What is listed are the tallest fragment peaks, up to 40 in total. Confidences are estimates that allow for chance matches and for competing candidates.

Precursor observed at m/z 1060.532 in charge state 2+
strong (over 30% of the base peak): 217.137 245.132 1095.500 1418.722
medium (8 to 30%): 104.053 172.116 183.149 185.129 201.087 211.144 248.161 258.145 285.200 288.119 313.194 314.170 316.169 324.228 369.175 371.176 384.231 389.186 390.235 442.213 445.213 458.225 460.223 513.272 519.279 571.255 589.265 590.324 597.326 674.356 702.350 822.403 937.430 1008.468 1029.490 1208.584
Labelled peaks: {"248.161": "y2", "390.235": "y4", "519.279": "y5", "822.403": "y8", "937.430": "y9", "1008.468": "y10", "1095.500": "y11", "1208.584": "y12", "1418.722": "y14", "245.132": "b2", "316.169": "b3", "445.213": "b4", "589.265": "b6", "702.350": "b7", "571.255": "b6-H2O", "217.137": "a2", "674.356": "a7", "183.149": "int(LP-CO)", "185.129": "int(LA)", "201.087": "int(AE)", "211.144": "int(LP)", "258.145": "int(SGL)", "288.119": "int(AES)", "314.170": "int(LAE)", "324.228": "int(LPI)", "597.326": "int(PIISAD)", "104.053": "immonium M"}
Peptide matches: {"MLAESGLPIISADTMAEAATK": "firm, 99%"}
Mods: none; Calculated monoisotopic mass: 2119.0541 Da; Intensity explained: 77%; Species: Bordetella bronchiseptica; Measured neutral mass: 2119.049 Da; Residues the ladder does not order: M1-L2, S5-G6, P8-I9, T14-A16, T20-K21

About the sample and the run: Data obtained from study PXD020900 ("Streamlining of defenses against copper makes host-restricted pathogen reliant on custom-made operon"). The sample was obtained from Bordetella bronchiseptica. Recorded for this sample: material: cells; medium: Stainer-Scholte medium. Cleavage enzyme: trypsin. Instrument of acquisition: Q Exactive.